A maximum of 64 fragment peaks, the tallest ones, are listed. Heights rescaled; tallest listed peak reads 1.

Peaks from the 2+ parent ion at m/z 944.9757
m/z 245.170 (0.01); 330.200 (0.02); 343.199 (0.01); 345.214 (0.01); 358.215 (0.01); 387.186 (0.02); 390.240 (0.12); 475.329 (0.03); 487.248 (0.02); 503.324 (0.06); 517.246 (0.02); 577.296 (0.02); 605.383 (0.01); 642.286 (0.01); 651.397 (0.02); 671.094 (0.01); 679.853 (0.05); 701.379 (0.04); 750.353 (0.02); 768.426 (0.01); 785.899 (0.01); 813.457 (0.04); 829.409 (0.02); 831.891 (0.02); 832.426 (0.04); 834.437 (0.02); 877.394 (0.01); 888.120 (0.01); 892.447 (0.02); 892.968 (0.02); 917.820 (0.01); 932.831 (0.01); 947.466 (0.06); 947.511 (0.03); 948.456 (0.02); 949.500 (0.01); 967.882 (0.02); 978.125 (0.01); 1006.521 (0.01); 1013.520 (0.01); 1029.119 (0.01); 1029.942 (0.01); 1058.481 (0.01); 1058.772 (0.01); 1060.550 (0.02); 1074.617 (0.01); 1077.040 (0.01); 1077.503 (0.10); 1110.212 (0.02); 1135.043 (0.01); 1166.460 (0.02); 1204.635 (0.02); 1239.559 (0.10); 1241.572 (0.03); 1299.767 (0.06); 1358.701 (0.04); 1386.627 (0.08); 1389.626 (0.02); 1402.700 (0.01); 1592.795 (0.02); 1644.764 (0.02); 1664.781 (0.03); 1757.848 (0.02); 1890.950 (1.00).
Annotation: {"y4": 487.25, "y5": 701.38, "y6": 832.43, "y9": 1239.56, "y10": 1386.63, "y11^2": 750.35, "y12^2": 831.89, "b3": 390.24, "b4": 503.32, "b6": 813.46, "b10": 1402.70, "y8-H2O": 1058.48, "y12-H2O": 1644.76, "y13-H2O": 1757.85, "a4": 475.33}
Peptide candidates:
  ILYLFYEDMK[hydroxyisobutyryl]ENPK 85%
  none of these 15%
Theoretical neutral mass: 1887.9328 Da | Precursor mass error: +2.1 ppm | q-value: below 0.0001 | From protein: Sulfotransferase 1 family member D1 (Sult1d1, Q3UZZ6) | Precursor neutral mass: 1887.937 Da | Stretches of unproven order: E7-D8, E11-K14

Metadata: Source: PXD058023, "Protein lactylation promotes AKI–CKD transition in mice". The biological source of the sample is Mus musculus. Experimental condition: material: kidney. Proteolysis was carried out with trypsin. The peptides were measured on timsTOF Pro. Processing: isotope clusters collapsed and converted to charge 1; other peaks left as measured.